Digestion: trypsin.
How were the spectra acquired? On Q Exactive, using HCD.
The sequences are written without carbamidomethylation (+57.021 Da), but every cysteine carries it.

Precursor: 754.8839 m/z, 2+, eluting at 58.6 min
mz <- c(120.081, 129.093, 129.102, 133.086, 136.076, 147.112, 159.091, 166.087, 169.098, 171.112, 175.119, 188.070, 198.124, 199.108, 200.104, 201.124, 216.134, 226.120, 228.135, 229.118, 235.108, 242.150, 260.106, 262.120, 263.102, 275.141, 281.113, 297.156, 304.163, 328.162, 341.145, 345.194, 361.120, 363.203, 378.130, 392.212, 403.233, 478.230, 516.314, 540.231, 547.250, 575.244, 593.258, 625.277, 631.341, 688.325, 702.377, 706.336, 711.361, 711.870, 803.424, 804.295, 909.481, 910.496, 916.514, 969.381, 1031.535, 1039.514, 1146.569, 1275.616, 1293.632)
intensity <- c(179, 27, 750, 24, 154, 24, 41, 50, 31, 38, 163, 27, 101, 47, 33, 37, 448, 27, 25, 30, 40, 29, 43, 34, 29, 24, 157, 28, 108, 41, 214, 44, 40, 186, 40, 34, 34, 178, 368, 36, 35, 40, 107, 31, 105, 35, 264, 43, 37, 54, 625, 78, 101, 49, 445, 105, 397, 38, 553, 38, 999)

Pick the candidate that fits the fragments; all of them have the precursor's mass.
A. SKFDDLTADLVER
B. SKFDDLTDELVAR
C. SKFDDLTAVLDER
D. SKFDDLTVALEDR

A fits best.

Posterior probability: 99%
Peak identities:
- imm. F, 120.08
- y1, 175.12
- b2-18, 198.12
- b2-17, 199.11
- internal DL-28, 201.12
- b2, 216.13
- internal DL, 229.12
- internal FD-28, 235.11
- internal FD, 263.10
- y2, 304.16
- b3-18, 345.19
- b3, 363.20
- internal FDD, 378.13
- y3, 403.23
- b4, 478.23
- y4, 516.31
- b5-18, 575.24
- b5, 593.26
- y5, 631.34
- b6-18, 688.33
- y6, 702.38
- b6, 706.34
- y12^2, 711.36
- y7, 803.42
- y8, 916.51
- y9, 1031.54
- y10, 1146.57
- y11-18, 1275.62
- y11, 1293.63